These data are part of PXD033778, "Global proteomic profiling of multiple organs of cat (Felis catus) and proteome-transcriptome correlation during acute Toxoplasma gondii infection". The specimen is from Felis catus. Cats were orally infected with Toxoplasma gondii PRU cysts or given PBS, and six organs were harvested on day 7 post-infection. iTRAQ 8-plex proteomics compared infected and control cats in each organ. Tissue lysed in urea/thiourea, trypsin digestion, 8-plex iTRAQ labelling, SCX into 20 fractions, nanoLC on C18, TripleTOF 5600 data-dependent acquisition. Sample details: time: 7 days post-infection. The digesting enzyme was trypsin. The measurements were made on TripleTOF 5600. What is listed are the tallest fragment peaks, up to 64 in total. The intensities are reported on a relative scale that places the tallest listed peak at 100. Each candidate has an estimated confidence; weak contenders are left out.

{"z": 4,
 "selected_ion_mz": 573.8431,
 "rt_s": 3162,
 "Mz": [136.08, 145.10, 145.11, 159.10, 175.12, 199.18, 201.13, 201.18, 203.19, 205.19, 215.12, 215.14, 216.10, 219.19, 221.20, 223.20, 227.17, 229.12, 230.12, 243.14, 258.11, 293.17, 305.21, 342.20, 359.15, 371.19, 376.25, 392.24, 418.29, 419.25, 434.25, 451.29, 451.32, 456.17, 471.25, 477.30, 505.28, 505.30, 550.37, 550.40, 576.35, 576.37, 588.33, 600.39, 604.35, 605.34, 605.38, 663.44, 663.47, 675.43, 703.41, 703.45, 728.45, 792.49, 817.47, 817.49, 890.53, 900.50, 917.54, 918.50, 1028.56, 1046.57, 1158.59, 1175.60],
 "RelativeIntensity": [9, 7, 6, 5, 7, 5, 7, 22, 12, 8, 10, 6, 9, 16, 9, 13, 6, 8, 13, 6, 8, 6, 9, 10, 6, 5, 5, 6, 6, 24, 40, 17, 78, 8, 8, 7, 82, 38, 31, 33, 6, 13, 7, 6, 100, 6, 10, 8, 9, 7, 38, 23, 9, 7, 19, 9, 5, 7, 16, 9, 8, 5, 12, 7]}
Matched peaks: internal-NT 216.10, internal-LL 227.17, intact tag 305.21, internal-LLD 342.20, internal-TQE 359.15, internal-QEL 371.19, b1 434.25, y1 451.32, a2 477.30, b2 505.30, y7-18^2 550.37, y2 550.40, a3 576.37, b3 604.35, y3 663.47, a4 675.43, b4 703.41, b5 817.47, b6-18 900.50, b6 918.50, b7-18 1028.56, b7 1046.57, b8-17 1158.59, b8 1175.60
Candidates, best first: {"(itraq8)-EAVVNTQELLDLLVK(itraq8)": "almost certain"}
Molecular formula: C89[13C]14H178N24[15N]2O31 | Calculated mass: 2291.3562 Da | Precursor mass error: -5.6 ppm | Intensity explained: 53% | Backbone bonds with an ion: 11 of 14 | Source protein: MPN domain-containing protein (PRPF8, A0ABI8AJX8) | Protein positions: 1311-1325 | Precursor neutral mass: 2291.343 Da | Order not fixed by the main ion series: L9-L12